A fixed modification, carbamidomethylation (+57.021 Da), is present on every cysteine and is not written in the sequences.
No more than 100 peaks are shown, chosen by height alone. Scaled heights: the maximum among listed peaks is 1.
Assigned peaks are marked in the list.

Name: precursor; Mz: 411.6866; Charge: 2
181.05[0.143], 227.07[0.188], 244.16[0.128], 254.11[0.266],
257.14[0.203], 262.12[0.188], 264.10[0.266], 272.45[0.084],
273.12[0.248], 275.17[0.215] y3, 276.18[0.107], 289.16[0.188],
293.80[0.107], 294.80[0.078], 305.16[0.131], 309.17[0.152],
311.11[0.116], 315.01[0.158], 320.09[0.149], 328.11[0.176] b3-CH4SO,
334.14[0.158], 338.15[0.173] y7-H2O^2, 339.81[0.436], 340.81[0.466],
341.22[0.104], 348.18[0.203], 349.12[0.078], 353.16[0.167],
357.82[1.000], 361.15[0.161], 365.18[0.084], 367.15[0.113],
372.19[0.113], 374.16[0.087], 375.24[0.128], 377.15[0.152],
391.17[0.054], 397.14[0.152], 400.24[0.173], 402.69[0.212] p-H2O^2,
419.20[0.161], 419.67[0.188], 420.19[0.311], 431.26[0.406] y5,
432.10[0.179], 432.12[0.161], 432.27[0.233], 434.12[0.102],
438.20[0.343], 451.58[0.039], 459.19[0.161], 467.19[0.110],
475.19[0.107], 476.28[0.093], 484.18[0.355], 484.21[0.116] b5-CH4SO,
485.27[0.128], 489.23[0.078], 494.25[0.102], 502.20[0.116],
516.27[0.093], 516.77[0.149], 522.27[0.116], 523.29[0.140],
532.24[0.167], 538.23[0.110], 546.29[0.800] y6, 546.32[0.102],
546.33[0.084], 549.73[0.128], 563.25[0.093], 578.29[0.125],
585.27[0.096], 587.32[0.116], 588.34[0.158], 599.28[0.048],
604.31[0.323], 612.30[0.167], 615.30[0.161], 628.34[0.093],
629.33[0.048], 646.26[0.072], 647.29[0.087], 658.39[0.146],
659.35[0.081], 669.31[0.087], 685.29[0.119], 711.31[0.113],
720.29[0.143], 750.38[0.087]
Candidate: EM(+15.99)DGVAGK (confidence 90%)
PTMs: oxidation on M2 | Formula: C32H55N9O14S | Precursor error: -0.3 ppm | Explained intensity: 14% | Precursor neutral mass: 821.359 Da | Order not fixed by the main ion series: E1-M2, G4-V5, A6-K8

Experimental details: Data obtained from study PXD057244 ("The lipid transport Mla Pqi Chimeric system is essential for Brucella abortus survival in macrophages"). organism=Brucella abortus. Conditions of this sample: material: cell lysate; extract: Strep-tag affinity pull-down of MpcA (MagStrep XT beads). Proteolysis was carried out with trypsin. Acquired on timsTOF Pro.